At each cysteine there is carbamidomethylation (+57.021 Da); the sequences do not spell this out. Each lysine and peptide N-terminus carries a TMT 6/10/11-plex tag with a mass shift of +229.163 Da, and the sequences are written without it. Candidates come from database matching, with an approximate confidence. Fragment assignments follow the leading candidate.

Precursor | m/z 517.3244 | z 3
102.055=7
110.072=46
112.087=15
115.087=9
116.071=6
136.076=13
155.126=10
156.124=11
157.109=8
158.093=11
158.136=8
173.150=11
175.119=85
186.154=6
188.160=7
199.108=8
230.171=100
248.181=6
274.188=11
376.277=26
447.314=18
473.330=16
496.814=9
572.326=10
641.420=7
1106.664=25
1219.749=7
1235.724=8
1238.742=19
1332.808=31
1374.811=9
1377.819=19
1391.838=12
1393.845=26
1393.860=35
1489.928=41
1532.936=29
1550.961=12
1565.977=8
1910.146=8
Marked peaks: 230.171 [whole tag], 175.119 [y1], 1106.664 [b5], 112.087 [immonium R-NH3], 136.076 [immonium Y], 158.093 [y1-NH3], 496.814 [b4^2], 157.109 [y1-H2O], 1219.749 [b6], 102.055 [immonium E]
Leading candidate: YKIENIRR
Confidence: 99%
Modifications: only the fixed ones
Calculated monoisotopic mass: 1548.9506 Da
Precursor error: +0.5 ppm
Explained intensity: 37%
From protein: Ubiquitin carboxyl-terminal hydrolase isozyme L5 (UCHL5, Q9Y5K5)
Species: Homo sapiens
Precursor neutral mass: 1548.951 Da

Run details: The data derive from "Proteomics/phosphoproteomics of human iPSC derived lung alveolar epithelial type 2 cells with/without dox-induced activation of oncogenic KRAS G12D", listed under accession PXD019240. Material from Homo sapiens was analysed. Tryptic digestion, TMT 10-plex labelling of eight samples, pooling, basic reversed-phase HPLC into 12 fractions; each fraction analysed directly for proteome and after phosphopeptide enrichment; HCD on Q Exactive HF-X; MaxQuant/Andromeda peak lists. Digestion was done with trypsin. The instrument was Q Exactive HF-X. Peaks come from MaxQuant's processed lists, in which most multiply charged fragments are given as 1+.